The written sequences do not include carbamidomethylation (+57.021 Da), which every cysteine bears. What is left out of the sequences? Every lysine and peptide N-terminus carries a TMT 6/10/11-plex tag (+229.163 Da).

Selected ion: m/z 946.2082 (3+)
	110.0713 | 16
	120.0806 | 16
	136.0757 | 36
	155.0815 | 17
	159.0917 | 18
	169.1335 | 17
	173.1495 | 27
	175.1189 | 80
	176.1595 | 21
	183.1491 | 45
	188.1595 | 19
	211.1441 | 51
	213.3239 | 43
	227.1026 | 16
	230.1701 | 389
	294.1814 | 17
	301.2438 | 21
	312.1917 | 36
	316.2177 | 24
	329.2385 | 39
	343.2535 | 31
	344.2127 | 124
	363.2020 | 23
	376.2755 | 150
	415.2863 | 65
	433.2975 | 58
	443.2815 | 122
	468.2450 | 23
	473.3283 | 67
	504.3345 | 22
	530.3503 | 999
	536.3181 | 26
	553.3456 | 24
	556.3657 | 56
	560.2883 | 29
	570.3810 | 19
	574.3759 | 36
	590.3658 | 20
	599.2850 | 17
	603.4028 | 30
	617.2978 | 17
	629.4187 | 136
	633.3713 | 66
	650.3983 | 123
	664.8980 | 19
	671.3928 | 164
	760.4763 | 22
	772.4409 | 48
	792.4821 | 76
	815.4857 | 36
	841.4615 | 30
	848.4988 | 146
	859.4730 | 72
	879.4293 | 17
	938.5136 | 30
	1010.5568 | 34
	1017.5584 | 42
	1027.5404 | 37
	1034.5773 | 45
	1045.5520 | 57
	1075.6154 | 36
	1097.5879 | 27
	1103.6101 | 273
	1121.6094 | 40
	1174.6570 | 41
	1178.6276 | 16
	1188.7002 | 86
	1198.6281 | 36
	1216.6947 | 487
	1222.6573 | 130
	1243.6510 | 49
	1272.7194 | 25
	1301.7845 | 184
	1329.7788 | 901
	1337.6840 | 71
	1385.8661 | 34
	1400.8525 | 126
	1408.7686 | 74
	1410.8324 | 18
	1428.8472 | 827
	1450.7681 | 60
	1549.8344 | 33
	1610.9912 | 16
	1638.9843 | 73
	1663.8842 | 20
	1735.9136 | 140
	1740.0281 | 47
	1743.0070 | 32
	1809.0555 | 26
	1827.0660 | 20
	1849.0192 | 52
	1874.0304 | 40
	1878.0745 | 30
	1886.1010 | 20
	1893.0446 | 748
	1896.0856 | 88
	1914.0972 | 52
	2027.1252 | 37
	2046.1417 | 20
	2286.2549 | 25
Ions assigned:
y1 +K 376.28
y2 +G 433.30
y3 +P 530.35
y4 +V 629.42
y5 +Y 792.48
y7 +SM 1010.56
y8 +S 1097.59
y9 +T 1198.63
y11 +PL 1408.77
b3 +SNE 560.29
b6 +GKE 1103.61
b7 +L 1216.69
b8 +L 1329.78
b9 +V 1428.85
b11 +PL 1638.98
b12 +T 1740.03
b13 +S 1827.07
b14 +S 1914.10
y2-H2O 415.29
b9-H2O 1410.83
b13-H2O 1809.06
b14-H2O 1896.09
b15-H2O 2027.13
b19-NH3^2 1222.66
a6 1075.62
a7 1188.70
a8 1301.78
a9 1400.85
a11 1610.99
a14 1886.10
int. PG 155.08
int. PL-CO 183.15
int. PL 211.14
int. PLT-H2O 294.18
int. PLT 312.19
int. PLTSSM 617.30
immonium Y 136.08
cleaved tag 230.17
Sequence: SNEGKELLVPLTSSMYVPGK (prob. 99%)
Modifications: only the fixed ones
Monoisotopic mass: 2835.6025 Da
Precursor mass error: +0.1 ppm
Backbone bonds with an ion: 14 of 19
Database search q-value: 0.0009

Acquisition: The sample material stems from Homo sapiens. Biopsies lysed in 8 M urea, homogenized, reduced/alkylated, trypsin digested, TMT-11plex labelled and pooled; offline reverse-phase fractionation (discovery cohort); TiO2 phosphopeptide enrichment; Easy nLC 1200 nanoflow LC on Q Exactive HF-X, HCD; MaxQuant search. Sample conditions: material: esophageal biopsy; multiplexed: Barrett's esophagus, paired adjacent normal and non-Barrett's control biopsies. The sample was digested using trypsin. Instrument for these spectra: Q Exactive HF-X. The peak lists were processed by MaxQuant, which moves fragments of known charge to their 1+ m/z.